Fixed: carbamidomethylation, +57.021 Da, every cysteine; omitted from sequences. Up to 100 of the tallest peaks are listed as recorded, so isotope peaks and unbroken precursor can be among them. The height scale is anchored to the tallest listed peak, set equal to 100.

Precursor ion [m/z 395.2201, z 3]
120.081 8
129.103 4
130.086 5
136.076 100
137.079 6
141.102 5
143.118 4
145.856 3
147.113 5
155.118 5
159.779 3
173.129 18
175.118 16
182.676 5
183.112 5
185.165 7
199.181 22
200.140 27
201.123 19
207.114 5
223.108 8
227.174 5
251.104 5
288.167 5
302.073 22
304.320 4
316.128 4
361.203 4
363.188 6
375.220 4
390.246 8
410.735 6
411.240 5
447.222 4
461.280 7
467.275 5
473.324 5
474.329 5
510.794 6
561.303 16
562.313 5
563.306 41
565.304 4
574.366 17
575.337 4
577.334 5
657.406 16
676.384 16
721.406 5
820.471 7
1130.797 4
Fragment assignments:
175.118,y1+
390.246,y3+
461.280,y4+
574.366,y5+
721.406,y6+
361.203,y6++
820.471,y7+
410.735,y7++
467.275,y8++
510.794,y9++
251.104,b2+
657.406,y6-CH4SO+
223.108,a2+
136.076,imm(Y)
137.079,imm(Y) M+1
411.240,y7++ M+1
Leading candidate: YSLVM[Oxidation]LASKR
Reliability: very strong
Error: -3.9 ppm
Bond coverage: 8 of 9
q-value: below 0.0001
Species: Liquorilactobacillus hordei
Residues whose order the peaks leave open: S8-K9

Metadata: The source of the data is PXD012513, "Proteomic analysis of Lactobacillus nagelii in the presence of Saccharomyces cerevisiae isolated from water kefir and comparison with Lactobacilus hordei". The sample: organism: Liquorilactobacillus hordei; strain: TMW 1.1822; material: whole culture cells; treatment: none (single culture); time: 10 hour; medium: water kefir medium. enzyme=trypsin. Acquisition: HCD on Q Exactive HF.